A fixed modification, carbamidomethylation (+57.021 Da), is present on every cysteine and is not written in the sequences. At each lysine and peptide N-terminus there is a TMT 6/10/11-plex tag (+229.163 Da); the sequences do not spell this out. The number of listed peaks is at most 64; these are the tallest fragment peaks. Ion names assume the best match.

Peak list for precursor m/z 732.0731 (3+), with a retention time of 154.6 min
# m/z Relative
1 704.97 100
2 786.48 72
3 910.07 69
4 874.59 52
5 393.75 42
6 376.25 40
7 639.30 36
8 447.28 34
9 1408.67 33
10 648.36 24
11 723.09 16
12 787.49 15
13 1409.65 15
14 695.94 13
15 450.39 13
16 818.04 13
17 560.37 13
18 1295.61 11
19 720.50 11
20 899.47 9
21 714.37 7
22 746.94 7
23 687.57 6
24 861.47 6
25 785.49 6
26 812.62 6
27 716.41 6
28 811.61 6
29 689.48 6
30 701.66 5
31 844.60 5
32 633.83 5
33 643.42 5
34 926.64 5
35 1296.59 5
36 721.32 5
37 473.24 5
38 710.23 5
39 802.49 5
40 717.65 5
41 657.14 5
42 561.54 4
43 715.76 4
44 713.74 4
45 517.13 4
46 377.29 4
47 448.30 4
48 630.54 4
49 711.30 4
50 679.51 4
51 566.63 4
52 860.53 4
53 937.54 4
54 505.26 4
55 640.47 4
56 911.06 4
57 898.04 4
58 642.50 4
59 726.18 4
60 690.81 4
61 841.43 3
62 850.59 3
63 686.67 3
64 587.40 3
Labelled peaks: {"b12²⁺": 704.97, "y5": 786.48, "b16²⁺": 910.07, "b15²⁺": 874.59, "y5²⁺": 393.75, "y1": 376.25, "b11-H2O²⁺": 639.30, "y2": 447.28, "b12": 1408.67, "b11²⁺": 648.36, "y5+i": 787.49, "b12+i": 1409.65, "b12-H2O²⁺": 695.94, "y6²⁺": 450.39, "b14²⁺": 818.04, "y3": 560.37, "b11": 1295.61, "y6": 899.47, "y16²⁺": 926.64, "b11+i": 1296.59, "y3+i": 561.54, "y1+i": 377.29, "y2+i": 448.30}
Best match: LEGSGSGLDSYLPELAK
Posterior probability: 99%
Modifications: only the fixed ones
Calculated mass: 2193.1935 Da
Share of listed intensity explained: 75%
Bond coverage: 6 of 16
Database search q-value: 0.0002
Neutral mass: 2193.197 Da
Stretches of unproven order: E2-Y11, P13-E14

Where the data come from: Source species: Homo sapiens. For digestion, trypsin was used. Instrument: Orbitrap Fusion; fragmentation: CID. Fragment tolerance: 0.5 m/z.